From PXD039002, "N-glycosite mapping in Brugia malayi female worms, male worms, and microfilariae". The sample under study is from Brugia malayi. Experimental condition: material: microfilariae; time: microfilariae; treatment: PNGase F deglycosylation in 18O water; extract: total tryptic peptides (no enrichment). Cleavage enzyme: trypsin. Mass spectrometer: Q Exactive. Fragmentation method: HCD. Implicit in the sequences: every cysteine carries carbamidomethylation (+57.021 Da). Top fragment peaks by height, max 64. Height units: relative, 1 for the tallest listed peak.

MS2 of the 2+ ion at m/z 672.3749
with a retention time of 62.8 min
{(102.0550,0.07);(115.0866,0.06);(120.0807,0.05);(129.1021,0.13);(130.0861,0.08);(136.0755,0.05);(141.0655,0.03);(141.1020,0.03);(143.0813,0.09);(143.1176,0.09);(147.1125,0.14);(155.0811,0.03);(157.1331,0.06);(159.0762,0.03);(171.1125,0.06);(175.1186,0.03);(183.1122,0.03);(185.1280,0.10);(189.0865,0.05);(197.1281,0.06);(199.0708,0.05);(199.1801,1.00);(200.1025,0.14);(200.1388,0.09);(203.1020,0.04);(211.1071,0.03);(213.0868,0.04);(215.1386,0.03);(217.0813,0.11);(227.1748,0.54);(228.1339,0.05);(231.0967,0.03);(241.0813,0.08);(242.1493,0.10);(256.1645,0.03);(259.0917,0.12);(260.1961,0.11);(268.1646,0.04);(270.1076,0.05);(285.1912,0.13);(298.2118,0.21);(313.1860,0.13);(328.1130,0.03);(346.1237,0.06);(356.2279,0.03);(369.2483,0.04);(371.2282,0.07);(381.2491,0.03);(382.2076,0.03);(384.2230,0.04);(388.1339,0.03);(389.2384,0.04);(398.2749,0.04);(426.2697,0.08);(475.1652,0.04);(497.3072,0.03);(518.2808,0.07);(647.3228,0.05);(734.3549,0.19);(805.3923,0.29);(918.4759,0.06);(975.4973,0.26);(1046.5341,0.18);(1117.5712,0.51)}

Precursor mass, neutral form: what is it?
1342.735 Da, i.e. (m/z − 1.00728) × 2.

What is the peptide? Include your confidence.
IIAAGLASEEELK
Confidence: near certain

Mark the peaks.
199.1801  a2
227.1748  b2
1117.5712  y11
805.3923  y7
975.4973  y9
298.2118  b3
734.3549  y6
1046.5341  y10
200.1025  internal-AAG
147.1125  y1
129.1021  y1-H2O
313.1860  internal-IAAG
259.0917  internal-EE
260.1961  y2
217.0813  internal-SE
242.1493  internal-AGL
185.1280  internal-IA
143.1176  internal-GL-CO
143.0813  internal-AA
130.0861  y1-NH3
426.2697  b5
241.0813  internal-EE-H2O
102.0550  imm(E)
518.2808  y4
371.2282  y3-H2O
918.4759  y8
346.1237  internal-SEE
115.0866  internal-AA-CO
171.1125  internal-GL
157.1331  internal-IA-CO
199.0708  internal-SE-H2O
189.0865  internal-SE-CO
647.3228  y5
475.1652  internal-SEEE
389.2384  y3
398.2749  a5
369.2483  b4
256.1645  internal-IAA
159.0762  internal-AS
231.0967  internal-EE-CO
388.1339  internal-EEE
141.0655  internal-AS-H2O
328.1130  internal-SEE-H2O

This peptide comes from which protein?
Pyruvate dehydrogenase E1 component subunit alpha (bma-pdha-1.2, A0A0I9N8T4), residues 323 to 335.